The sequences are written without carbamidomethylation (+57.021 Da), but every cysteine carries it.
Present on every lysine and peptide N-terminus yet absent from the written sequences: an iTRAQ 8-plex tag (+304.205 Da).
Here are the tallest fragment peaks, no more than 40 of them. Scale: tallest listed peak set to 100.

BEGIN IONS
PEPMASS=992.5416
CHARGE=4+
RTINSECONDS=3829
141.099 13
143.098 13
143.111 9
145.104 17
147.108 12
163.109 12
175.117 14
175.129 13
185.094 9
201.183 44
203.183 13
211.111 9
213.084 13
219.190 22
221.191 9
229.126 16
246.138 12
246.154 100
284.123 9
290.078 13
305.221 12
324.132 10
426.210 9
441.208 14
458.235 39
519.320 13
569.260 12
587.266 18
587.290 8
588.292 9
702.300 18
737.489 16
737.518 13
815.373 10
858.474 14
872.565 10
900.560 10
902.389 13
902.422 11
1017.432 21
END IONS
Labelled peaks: 175.117: y1+ | 213.084: int. PD | 229.126: y2-NH3+ | 246.154: y2+ | 284.123: int. PDA | 290.078: int. CE | 441.208: y4-NH3+ | 458.235: y4+ | 569.260: y5-H2O+ | 587.290: y5+ | 702.300: y6+ | 737.518: b1+ | 815.373: y7+ | 872.565: a2+ | 900.560: b2+ | 902.422: y8+ | 1017.432: y9+
Match: KYPNKYESIIATLCENLDSLDEPDAR (confidence 90%)
Mods: only the fixed ones
Chemical formula: C153[13C]21H280N43[15N]3O56S
Monoisotopic mass: 3966.0813 Da
Share of listed intensity explained: 51%
Bond coverage: 10 of 25
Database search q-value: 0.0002
Source protein: AP-2 complex subunit beta (Ap2b1, P62944)
Position in protein: 420-445
Organism: Rattus norvegicus

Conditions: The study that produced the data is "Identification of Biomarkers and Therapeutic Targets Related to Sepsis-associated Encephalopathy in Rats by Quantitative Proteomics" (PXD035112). Sample origin: Rattus norvegicus. Experimental condition: strain: Sprague-Dawley; material: whole brain tissue; time: 24 h after surgery; mixed groups: cecal ligation and puncture sepsis and sham surgery. Digestion was done with trypsin. The spectra were recorded on TripleTOF 5600.